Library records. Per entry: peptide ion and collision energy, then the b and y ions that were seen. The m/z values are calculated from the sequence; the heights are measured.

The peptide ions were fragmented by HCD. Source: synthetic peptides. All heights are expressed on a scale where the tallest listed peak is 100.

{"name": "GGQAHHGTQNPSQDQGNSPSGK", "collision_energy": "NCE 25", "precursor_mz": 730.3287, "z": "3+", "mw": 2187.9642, "x": [388.219, 437.699, 475.251, 494.721, 543.247, 586.763, 601.276, 646.315, 650.792, 658.297, 708.306, 772.335, 772.850, 774.374, 857.867, 874.391, 889.401, 901.383, 988.434, 1017.460, 1104.492, 1201.544], "ab": [25.0, 16.7, 8.3, 83.3, 25.0, 41.7, 100.0, 33.3, 33.3, 16.7, 33.3, 25.0, 16.7, 16.7, 8.3, 16.7, 50.0, 16.7, 66.7, 33.3, 16.7, 33.3], "ion": ["y(4)", "b(9)++", "y(5)", "b(10)++", "b(11)++", "b(12)++", "y(12)++", "y(7)", "b(13)++", "y(13)++", "b(14)++", "b(15)++", "y(15)++", "y(8)", "b(17)++", "b(9)", "y(9)", "b(18)++", "b(10)", "y(10)", "y(11)", "y(12)"]}

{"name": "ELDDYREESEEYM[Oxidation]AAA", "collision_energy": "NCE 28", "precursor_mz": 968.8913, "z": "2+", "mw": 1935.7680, "x": [161.092, 232.129, 243.134, 358.161, 379.165, 473.188, 542.228, 633.760, 636.251, 671.271, 698.281, 779.813, 792.352, 800.313, 847.828, 853.330, 888.849, 921.395, 924.367, 1050.438, 1137.469, 1266.512, 1301.531, 1395.555, 1464.595, 1558.618, 1694.649, 1705.653, 1776.691], "ab": [15.0, 17.0, 11.0, 4.0, 29.0, 8.0, 14.0, 14.0, 4.0, 4.0, 100.0, 75.0, 17.0, 2.0, 12.0, 93.0, 41.0, 15.0, 11.0, 39.0, 22.0, 45.0, 4.0, 89.0, 4.0, 45.0, 2.0, 14.0, 3.0], "ion": ["y(2)", "y(3)", "b(2)", "b(3)", "y(4)", "b(4)", "y(5)", "b(10)++", "b(5)", "y(6)", "b(11)++", "b(12)++", "b(6)", "y(7)", "y(14)++", "b(13)++", "b(14)++", "b(7)", "b(15)++", "b(8)", "b(9)", "b(10)", "y(11)", "b(11)", "y(12)", "b(12)", "y(14)", "b(13)", "b(14)"]}

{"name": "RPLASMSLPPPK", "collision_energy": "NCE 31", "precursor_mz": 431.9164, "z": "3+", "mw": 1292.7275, "x": [147.113, 171.113, 219.639, 244.166, 254.161, 263.161, 341.218, 367.245, 372.197, 438.271, 525.314, 551.355, 574.318, 638.387, 656.355, 743.387, 769.428, 856.460], "ab": [8.0, 1.0, 19.0, 19.0, 5.0, 1.0, 54.0, 5.0, 3.0, 100.0, 30.0, 4.0, 2.0, 12.0, 15.0, 31.0, 1.0, 5.0], "ion": ["y(1)", "y(3)++", "y(4)++", "y(2)", "b(2)", "b(5)++", "y(3)", "b(3)", "b(7)++", "y(4)", "b(5)", "y(5)", "b(11)++", "y(6)", "b(6)", "b(7)", "y(7)", "y(8)"]}

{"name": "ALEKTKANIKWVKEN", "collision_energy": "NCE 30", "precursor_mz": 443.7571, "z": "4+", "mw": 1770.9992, "x": [133.061, 185.128, 262.103, 314.171, 390.198, 402.224, 428.587, 428.748, 444.254, 458.766, 486.952, 489.267, 515.788, 529.967, 547.323, 549.338, 551.306, 567.661, 615.354, 665.878, 675.346, 729.925, 794.446, 803.441, 856.489], "ab": [63.2, 31.0, 10.3, 4.6, 39.1, 4.6, 4.6, 4.6, 100.0, 4.6, 26.4, 34.5, 5.7, 62.1, 8.0, 9.2, 14.9, 73.6, 12.6, 44.8, 55.2, 21.8, 9.2, 12.6, 4.6], "ion": ["y(1)", "b(2)", "y(2)", "b(3)", "y(3)", "y(6)++", "b(11)+++", "b(8)++", "y(11)+++", "y(7)++", "y(12)+++", "y(4)", "y(8)++", "y(13)+++", "b(14)+++", "b(10)++", "y(9)++", "y(14)+++", "y(10)++", "y(11)++", "y(5)", "y(12)++", "y(13)++", "y(6)", "b(8)"]}

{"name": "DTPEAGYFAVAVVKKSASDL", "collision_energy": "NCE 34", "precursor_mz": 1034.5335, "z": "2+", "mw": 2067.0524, "x": [132.102, 217.082, 247.129, 443.177, 492.230, 514.214, 571.236, 620.325, 667.888, 734.299, 748.420, 749.419, 777.930, 813.448, 847.488, 881.368, 926.496, 946.557, 952.405, 1017.594, 1051.473, 1116.662, 1187.699, 1334.768, 1497.831, 1554.853, 1625.890], "ab": [6.3, 14.3, 9.5, 25.4, 7.9, 19.0, 31.7, 98.4, 11.1, 33.3, 100.0, 23.8, 11.1, 27.0, 76.2, 15.9, 74.6, 42.8, 14.3, 84.1, 9.5, 50.8, 63.5, 61.9, 15.9, 41.3, 25.4], "ion": ["y(1)", "b(2)", "y(2)", "b(4)", "y(5)", "b(5)", "b(6)", "y(6)", "y(13)++", "b(7)", "y(7)", "y(14)++", "y(15)++", "y(16)++", "y(8)", "b(8)", "y(18)++", "y(9)", "b(9)", "y(10)", "b(10)", "y(11)", "y(12)", "y(13)", "y(14)", "y(15)", "y(16)"]}